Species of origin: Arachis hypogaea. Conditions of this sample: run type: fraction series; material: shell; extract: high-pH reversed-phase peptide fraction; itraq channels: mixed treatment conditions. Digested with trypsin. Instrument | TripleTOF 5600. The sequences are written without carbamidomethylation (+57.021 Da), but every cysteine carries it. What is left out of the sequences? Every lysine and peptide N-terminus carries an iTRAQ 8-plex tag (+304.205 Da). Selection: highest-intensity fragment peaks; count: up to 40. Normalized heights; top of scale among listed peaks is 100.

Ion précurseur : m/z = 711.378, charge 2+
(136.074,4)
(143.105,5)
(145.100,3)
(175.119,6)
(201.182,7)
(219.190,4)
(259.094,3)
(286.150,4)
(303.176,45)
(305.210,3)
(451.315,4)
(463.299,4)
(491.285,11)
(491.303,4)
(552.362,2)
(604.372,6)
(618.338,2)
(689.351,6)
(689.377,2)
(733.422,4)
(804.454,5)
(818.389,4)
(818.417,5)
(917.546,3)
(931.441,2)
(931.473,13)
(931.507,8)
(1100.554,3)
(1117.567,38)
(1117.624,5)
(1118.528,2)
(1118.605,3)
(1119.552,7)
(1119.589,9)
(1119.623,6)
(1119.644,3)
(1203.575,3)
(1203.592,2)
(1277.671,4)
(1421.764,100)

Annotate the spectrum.
* 175.119 = y1
* 286.150 = y2-NH3
* 303.176 = y2
* 305.210 = tag ion
* 463.299 = a1
* 491.285 = b1
* 604.372 = b2
* 689.351 = y6
* 733.422 = b3
* 804.454 = b4
* 818.389 = y7
* 917.546 = b5
* 931.473 = y8
* 1119.589 = b7
* 1421.764 = prec

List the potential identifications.
WIEALSDQR [0.99]

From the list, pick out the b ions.
b1, b2, b3, b4, b5 and b7.

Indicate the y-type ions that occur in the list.
y1, y2, y6, y7 and y8.

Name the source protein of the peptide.
Catalase (Ahy_A08g037744, A0A445BRP0), residues 449 to 457.